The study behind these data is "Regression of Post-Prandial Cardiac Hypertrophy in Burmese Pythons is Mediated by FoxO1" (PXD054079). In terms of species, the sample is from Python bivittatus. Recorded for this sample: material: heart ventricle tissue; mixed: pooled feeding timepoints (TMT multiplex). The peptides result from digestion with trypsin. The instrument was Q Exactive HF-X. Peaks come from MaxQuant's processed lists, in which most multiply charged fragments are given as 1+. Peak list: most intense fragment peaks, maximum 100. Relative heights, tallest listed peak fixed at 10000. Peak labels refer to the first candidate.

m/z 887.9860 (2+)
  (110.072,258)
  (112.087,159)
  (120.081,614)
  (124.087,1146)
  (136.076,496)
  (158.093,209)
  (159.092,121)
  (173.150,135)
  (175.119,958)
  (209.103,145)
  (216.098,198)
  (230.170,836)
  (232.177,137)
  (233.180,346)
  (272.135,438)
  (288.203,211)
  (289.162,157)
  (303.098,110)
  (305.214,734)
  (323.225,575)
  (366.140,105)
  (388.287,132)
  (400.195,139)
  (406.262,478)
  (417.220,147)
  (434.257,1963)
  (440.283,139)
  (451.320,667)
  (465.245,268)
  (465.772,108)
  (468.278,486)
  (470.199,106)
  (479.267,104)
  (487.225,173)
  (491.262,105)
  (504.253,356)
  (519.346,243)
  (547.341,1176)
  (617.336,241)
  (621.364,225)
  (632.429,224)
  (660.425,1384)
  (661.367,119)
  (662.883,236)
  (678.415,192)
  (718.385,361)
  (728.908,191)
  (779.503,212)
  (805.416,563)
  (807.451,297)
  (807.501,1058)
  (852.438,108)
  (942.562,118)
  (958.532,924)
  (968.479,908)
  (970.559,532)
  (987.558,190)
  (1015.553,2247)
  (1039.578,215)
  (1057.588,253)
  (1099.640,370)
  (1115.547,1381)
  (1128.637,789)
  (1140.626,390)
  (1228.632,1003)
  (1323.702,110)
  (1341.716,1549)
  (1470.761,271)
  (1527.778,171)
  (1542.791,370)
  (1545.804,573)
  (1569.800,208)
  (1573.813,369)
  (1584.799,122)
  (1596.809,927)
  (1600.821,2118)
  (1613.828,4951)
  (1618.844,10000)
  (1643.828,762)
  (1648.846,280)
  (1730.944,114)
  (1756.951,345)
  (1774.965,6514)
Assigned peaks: y_1 +R 175.119, y_2 +N 289.162, y_3 +Q 417.220, y_4 +S 504.253, y_5 +L 617.336, y_6 +T 718.385, y_7 +S 805.416, y_8 +Y 968.479, y_9 +F 1115.547, y_10 +L 1228.632, y_11 +L 1341.716, b_1 +[+304.2071]-E 434.257, b_2 +L 547.341, b_3 +L 660.425, b_4 +F 807.501, b_5 +Y 970.559, b_6 +S 1057.588, y_1-NH3 158.093, y_2-NH3 272.135, y_3-NH3 400.195, y_4-NH3 487.225, y_11-H2O 1323.702, b_6-H2O 1039.578, b_7-H2O 1140.626, a_1 406.262, a_2 519.346, a_3 632.429, a_4 779.503, a_5 942.562, prec 1774.965, imm(R-NH3) 112.087, imm(F) 120.081, imm(Y) 136.076, intact tag 305.214
Top candidate: [+304.2071]-ELLFYSTLSQNR
Probability: 0.99
Not ruled out: none
Modifications: a TMTpro tag on the N-terminus; Chemical formula: C74[13C]7H128N18[15N]2O24; Precursor mass error: -0.6 ppm; Cleavages seen: 11 of 11; Protein match: Alpha-1-syntrophin (SNTA1, A0A9F2WJG2); Taxon: Python bivittatus; Residues the ladder does not order: none